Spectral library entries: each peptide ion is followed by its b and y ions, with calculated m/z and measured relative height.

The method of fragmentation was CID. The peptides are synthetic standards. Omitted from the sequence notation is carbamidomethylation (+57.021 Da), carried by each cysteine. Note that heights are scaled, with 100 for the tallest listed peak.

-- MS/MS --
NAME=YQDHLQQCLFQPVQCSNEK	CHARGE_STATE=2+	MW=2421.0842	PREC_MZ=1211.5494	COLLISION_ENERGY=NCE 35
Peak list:
961.44 -- 100 y8
1461.66 -- 65 b11
1333.60 -- 27 b10
1073.45 -- 18 b8
1008.47 -- 14 y16 2+
765.32 -- 13 y6
1657.78 -- 13 b13
1186.53 -- 12 b9
1236.57 -- 12 y10
637.26 -- 11 y5
1089.50 -- 10 y9
913.42 -- 10 b7
1509.68 -- 10 y12
657.30 -- 10 b5
785.36 -- 9 b6
1637.74 -- 7 y13
1349.65 -- 7 y11
1785.84 -- 6 b14
1765.80 -- 6 y14
477.23 -- 4 y4
1065.99 -- 4 y17 2+
1878.88 -- 4 y15
544.22 -- 3 b4
1130.02 -- 2 y18 2+
1945.87 -- 2 b15
864.39 -- 2 y7
731.33 -- 1 b11 2+
1138.50 -- 1 b18 2+
1558.71 -- 1 b12
390.20 -- 1 y3
973.44 -- 1 b15 2+
545.25 -- 1 y9 2+
675.33 -- 1 y11 2+
407.16 -- 1 b3
829.39 -- 1 b13 2+
883.40 -- 1 y14 2+
667.30 -- 1 b10 2+

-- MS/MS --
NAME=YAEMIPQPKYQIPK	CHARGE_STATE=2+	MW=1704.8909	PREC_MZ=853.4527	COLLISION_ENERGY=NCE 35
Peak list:
1098.63 -- 100 y9
1462.74 -- 19 b12
495.19 -- 13 b4
873.52 -- 10 y7
608.27 -- 10 b5
364.15 -- 9 b3
549.82 -- 7 y9 2+
736.40 -- 5 y12 2+
1211.71 -- 5 y10
671.88 -- 5 y11 2+
606.36 -- 3 y10 2+
833.39 -- 3 b7
244.17 -- 2 y2
1349.66 -- 2 b11
648.37 -- 2 y5
357.25 -- 1 y3
1342.76 -- 1 y11
1001.58 -- 1 y8
675.33 -- 1 b11 2+
1221.60 -- 1 b10
771.92 -- 1 y13 2+
731.87 -- 1 b12 2+
780.40 -- 1 b13 2+
705.33 -- 1 b6
485.31 -- 1 y4
776.47 -- 1 y6
611.30 -- 1 b10 2+
1471.80 -- 1 y12
1058.53 -- 1 b9
437.26 -- 1 y7 2+
930.44 -- 1 b8
501.29 -- 1 y8 2+
529.77 -- 1 b9 2+
1559.79 -- 1 b13
1542.83 -- 1 y13

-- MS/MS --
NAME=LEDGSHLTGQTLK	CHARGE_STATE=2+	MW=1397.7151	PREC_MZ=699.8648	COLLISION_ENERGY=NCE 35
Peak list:
578.80 -- 100 y11 2+
647.37 -- 66 y6
521.29 -- 57 y10 2+
760.46 -- 47 y7
897.52 -- 40 y8
752.36 -- 33 b7
546.32 -- 26 y5
415.18 -- 25 b4
639.27 -- 23 b6
1156.60 -- 22 y11
643.32 -- 20 y12 2+
570.27 -- 19 b11 2+
853.41 -- 18 b8
1252.62 -- 17 b12
1041.57 -- 15 y10
449.26 -- 14 y8 2+
1038.49 -- 12 b10
1139.53 -- 12 b11
984.55 -- 10 y9
361.24 -- 9 y3
358.16 -- 6 b3
260.20 -- 4 y2
489.30 -- 4 y4
910.43 -- 4 b9
502.21 -- 4 b5
243.13 -- 3 b2
492.78 -- 2 y9 2+
519.75 -- 2 b10 2+
626.81 -- 2 b12 2+
1285.64 -- 1 y12
320.14 -- 1 b6 2+
427.21 -- 1 b8 2+
324.19 -- 1 y6 2+

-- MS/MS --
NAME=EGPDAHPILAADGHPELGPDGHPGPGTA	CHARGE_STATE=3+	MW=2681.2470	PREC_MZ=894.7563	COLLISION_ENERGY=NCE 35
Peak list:
499.25 -- 100 y6
1301.61 -- 84 y14
876.90 -- 51 y19 2+
651.31 -- 45 y14 2+
748.35 -- 42 y16 2+
693.33 -- 40 y8
691.33 -- 40 b14 2+
1169.55 -- 35 b24 2+
607.25 -- 34 b6
962.43 -- 26 y11
804.38 -- 24 b16 2+
1075.52 -- 21 y12
1187.57 -- 21 b12
719.84 -- 20 y15 2+
860.92 -- 16 b17 2+
1381.65 -- 13 b14
995.47 -- 12 b20 2+
905.41 -- 11 y10
345.18 -- 9 y4
989.98 -- 8 y21 2+
933.44 -- 7 y20 2+
1244.59 -- 6 b13
1001.51 -- 5 b10
1204.56 -- 5 y13
501.26 -- 5 b10 2+
622.80 -- 4 b13 2+
399.15 -- 4 b4
470.19 -- 4 b5
817.38 -- 4 b8
636.31 -- 4 y7
704.30 -- 3 b7
409.20 -- 3 b8 2+
1495.69 -- 3 y16
1297.11 -- 3 b27 2+
930.47 -- 2 b9
402.20 -- 2 y5
538.26 -- 2 y12 2+
1023.98 -- 2 b21 2+
1246.58 -- 1 b26 2+
284.12 -- 1 b3
453.21 -- 1 y10 2+
1072.54 -- 1 b11
304.13 -- 1 b6 2+
808.36 -- 1 y9
347.17 -- 1 y8 2+
1438.67 -- 1 y15
1478.70 -- 1 b15
1141.04 -- 1 b23 2+
1752.79 -- 1 y19
404.68 -- 1 y9 2+

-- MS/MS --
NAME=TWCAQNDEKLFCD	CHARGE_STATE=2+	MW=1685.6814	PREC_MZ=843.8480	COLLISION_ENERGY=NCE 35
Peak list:
1393.62 -- 100 b11
1246.55 -- 48 b10
294.08 -- 39 y2
777.33 -- 35 b12 2+
700.28 -- 28 y11 2+
1239.53 -- 27 y10
1399.56 -- 26 y11
441.14 -- 24 y3
1040.44 -- 20 y8
811.37 -- 19 y6
1133.47 -- 15 b9
682.32 -- 15 y5
1168.49 -- 11 y9
926.39 -- 10 y7
554.23 -- 9 y4
761.30 -- 8 b6
793.32 -- 8 y12 2+
876.33 -- 8 b7
1005.37 -- 7 b8
647.26 -- 7 b5
697.31 -- 7 b11 2+
288.13 -- 6 b2
448.16 -- 6 b3
519.20 -- 4 b4
623.78 -- 3 b10 2+
620.27 -- 3 y10 2+
567.24 -- 2 b9 2+
406.19 -- 1 y6 2+
1553.65 -- 1 b12